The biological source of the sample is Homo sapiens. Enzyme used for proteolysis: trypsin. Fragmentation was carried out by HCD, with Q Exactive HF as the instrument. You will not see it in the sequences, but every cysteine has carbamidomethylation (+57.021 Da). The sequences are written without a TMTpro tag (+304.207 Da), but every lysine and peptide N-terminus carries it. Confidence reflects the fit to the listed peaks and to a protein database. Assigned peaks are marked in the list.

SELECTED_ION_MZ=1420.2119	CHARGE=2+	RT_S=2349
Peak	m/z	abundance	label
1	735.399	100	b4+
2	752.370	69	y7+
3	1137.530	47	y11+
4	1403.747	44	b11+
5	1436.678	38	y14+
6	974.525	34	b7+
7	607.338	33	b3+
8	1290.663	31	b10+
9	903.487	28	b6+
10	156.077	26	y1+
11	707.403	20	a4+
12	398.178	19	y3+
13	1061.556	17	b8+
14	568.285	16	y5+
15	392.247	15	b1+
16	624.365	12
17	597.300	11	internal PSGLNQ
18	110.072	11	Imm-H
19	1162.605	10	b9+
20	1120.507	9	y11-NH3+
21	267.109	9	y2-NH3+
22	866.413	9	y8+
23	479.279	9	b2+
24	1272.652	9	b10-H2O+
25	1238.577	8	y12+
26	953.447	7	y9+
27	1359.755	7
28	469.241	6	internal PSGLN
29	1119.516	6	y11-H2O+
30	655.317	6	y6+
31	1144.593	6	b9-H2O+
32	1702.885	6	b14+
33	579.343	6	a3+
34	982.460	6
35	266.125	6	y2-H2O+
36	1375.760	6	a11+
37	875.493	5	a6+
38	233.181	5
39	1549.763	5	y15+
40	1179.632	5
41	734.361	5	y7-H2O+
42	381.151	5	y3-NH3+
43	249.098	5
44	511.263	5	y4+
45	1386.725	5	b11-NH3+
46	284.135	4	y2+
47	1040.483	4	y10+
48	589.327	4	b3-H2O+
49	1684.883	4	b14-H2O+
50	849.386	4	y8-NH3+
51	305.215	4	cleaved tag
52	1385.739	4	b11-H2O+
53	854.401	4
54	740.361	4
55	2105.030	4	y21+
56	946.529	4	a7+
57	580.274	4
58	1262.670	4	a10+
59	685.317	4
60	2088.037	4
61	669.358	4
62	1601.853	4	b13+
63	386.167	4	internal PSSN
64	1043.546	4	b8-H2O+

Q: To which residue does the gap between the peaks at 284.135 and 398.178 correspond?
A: The interval measures 114.043 and matches asparagine (N), residue mass 114.043.

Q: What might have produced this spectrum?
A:
* SSQQPAASTQLPTTPSSNPSGLNQH - 0.99

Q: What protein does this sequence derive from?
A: Peptide-N(4)-(N-acetyl-beta-glucosaminyl)asparagine amidase (NGLY1, Q96IV0), residues 124 to 148.